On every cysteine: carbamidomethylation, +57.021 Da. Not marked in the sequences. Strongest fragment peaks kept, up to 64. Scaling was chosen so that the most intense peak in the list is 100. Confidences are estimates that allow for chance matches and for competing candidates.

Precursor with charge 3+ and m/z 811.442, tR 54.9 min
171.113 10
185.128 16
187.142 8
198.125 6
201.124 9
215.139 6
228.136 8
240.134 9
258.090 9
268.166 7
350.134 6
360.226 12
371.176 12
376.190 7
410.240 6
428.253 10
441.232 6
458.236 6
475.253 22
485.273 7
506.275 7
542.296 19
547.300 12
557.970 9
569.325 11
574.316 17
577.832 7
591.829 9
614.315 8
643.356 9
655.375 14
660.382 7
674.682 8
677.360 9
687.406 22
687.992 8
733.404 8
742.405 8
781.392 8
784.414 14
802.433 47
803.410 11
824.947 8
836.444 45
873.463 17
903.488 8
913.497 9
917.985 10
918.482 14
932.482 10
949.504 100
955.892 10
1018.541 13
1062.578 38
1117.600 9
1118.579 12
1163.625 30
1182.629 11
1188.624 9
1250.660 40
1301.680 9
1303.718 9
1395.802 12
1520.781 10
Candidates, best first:
1) GLKENLEKGNVSTIFDLVDNVK	0.99
Modified residues: none
Explained intensity: 58%
Bonds covered: 16 of 21
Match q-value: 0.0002
Organism: Anaerostipes caccae
Observed mass: 2431.304 Da
Residues whose order the peaks leave open: G1-L2, K3-E4, N10-V11, N20-K22
Fragment assignments:
171.113 10 b2
185.128 16 ?
187.142 8 int. TI-CO
198.125 6 ?
201.124 9 ?
215.139 6 int. TI
228.136 8 int. NL
240.134 9 ?
258.090 9 ?
268.166 7 ?
350.134 6 ?
360.226 12 y3
371.176 12 ?
376.190 7 ?
410.240 6 b4-H2O
428.253 10 b4
441.232 6 ?
458.236 6 ?
475.253 22 y4
485.273 7 b9^2
506.275 7 ?
542.296 19 b5
547.300 12 ?
557.970 9 ?
569.325 11 ?
574.316 17 y5
577.832 7 ?
591.829 9 b11^2
614.315 8 ?
643.356 9 ?
655.375 14 b6
660.382 7 ?
674.682 8 ?
677.360 9 b13-NH3^2
687.406 22 y6
687.992 8 ?
733.404 8 b14-H2O^2
742.405 8 b14^2
781.392 8 ?
784.414 14 b7
802.433 47 y7
803.410 11 ?
824.947 8 y15^2
836.444 45 ?
873.463 17 b16^2
903.488 8 ?
913.497 9 ?
917.985 10 ?
918.482 14 ?
932.482 10 y8-NH3
949.504 100 y8
955.892 10 ?
1018.541 13 ?
1062.578 38 y9
1117.600 9 ?
1118.579 12 ?
1163.625 30 y10
1182.629 11 b11
1188.624 9 ?
1250.660 40 y11
1301.680 9 ?
1303.718 9 ?
1395.802 12 ?
1520.781 10 y14

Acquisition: The study's record names Anaerostipes caccae and Pseudoramibacter alactolyticus. The sample: material: cells; time: mid-exponential phase. Digestion was done with trypsin. Mass spectrometer: Q Exactive. Fragmentation method: HCD.